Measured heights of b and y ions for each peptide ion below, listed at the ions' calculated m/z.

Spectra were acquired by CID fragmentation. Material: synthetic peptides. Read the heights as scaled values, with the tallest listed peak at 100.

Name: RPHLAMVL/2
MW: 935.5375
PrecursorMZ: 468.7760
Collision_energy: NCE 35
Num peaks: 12
231.170 8 y2
254.161 17 b2
288.174 1 b5^2
353.694 15 b6^2
362.211 23 y3
391.220 2 b3
403.229 100 b7^2
504.304 1 b4
575.341 4 b5
683.391 9 y6
706.382 21 b6
805.450 8 b7

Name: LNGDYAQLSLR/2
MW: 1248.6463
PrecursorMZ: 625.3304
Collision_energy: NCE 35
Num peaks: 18
228.134 5 b2
285.156 1 b3
288.203 5 y2
375.235 22 y3
400.183 5 b4
488.319 18 y4
563.246 4 b5
568.788 4 y10^2
616.378 100 y5
687.415 26 y6
762.342 9 b7
850.478 19 y7
875.426 7 b8
962.458 2 b9
965.505 5 y8
1022.527 29 y9
1075.542 1 b10
1136.569 2 y10

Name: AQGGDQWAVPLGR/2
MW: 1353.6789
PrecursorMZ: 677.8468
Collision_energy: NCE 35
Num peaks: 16
232.140 1 y2
429.173 2 b5
442.277 100 y4
541.346 12 y5
557.231 2 b6
578.299 2 y11^2
612.383 12 y6
642.328 2 y12^2
743.311 4 b7
798.462 7 y7
814.348 6 b8
913.416 53 b9
926.521 4 y8
1098.569 2 y10
1123.553 3 b11
1155.591 9 y11

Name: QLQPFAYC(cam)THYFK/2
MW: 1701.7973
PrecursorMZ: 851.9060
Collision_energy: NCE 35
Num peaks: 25
242.150 1 b2
294.181 3 y2
370.208 18 b3
457.245 8 y3
545.245 2 y8^2
594.303 6 y4
614.330 2 b5
667.305 53 y10^2
685.367 5 b6
695.351 5 y5
705.319 2 b11^2
731.335 23 y11^2
778.853 8 b12^2
787.877 6 y12^2
855.382 6 y6
1008.461 2 b8
1018.445 29 y7
1089.482 17 y8
1109.508 1 b9
1236.551 3 y9
1246.567 3 b10
1333.603 100 y10
1409.631 3 b11
1461.662 7 y11
1556.699 2 b12

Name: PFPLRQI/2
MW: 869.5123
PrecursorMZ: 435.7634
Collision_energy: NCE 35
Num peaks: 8
245.128 34 b2
313.703 17 y5^2
370.216 3 b6^2
387.237 4 y6^2
416.262 1 y3
529.346 2 y4
626.398 100 y5
773.467 1 y6

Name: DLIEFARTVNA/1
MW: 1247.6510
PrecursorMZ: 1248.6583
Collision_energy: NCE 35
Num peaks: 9
689.350 2 b6
778.421 22 y7
845.452 10 b7
907.463 2 y8
946.499 2 b8
1020.547 2 y9
1045.568 5 b9
1133.631 100 y10
1159.611 15 b10

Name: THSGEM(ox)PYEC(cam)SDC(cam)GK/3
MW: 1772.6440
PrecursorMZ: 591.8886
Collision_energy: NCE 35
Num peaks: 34
204.134 2 y2
239.114 3 b2
283.616 3 y5^2
326.146 2 b3
330.126 14 b6^2
364.165 17 y3
378.653 10 b7^2
383.167 3 b4
428.152 10 y7^2
460.184 62 b8^2
479.192 19 y4
509.684 5 y8^2
512.210 21 b5
524.706 88 b9^2
558.210 100 y9^2
566.224 34 y5
604.721 14 b10^2
631.728 14 y10^2
648.237 21 b11^2
659.245 69 b6
696.249 24 y11^2
705.750 7 b12^2
724.760 9 y12^2
726.255 67 y6
756.298 7 b7
768.276 9 y13^2
785.766 10 b13^2
814.277 9 b14^2
836.805 2 y14^2
855.297 64 y7
919.361 12 b8
1018.360 3 y8
1048.404 3 b9
1115.413 10 y9

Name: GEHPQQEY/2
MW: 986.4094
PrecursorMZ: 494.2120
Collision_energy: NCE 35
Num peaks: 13
182.081 43 y1
187.071 1 b2
311.124 8 y2
324.130 11 b3
339.154 2 b6^2
403.675 39 b7^2
421.183 5 b4
439.182 6 y3
549.242 14 b5
664.294 10 y5
677.300 39 b6
801.353 2 y6
806.343 100 b7

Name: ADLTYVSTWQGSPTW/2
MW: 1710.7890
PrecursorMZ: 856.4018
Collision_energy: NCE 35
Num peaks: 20
306.145 1 y2
401.203 3 b4
403.198 17 y3
490.230 2 y4
547.251 11 y5
564.266 11 b5
663.335 53 b6
675.310 16 y6
750.367 11 b7
861.389 2 y7
962.437 20 y8
1037.494 12 b9
1049.469 100 y9
1148.537 23 y10
1165.552 18 b10
1222.574 3 b11
1309.606 18 b12
1311.600 8 y11
1412.648 4 y12
1507.706 6 b14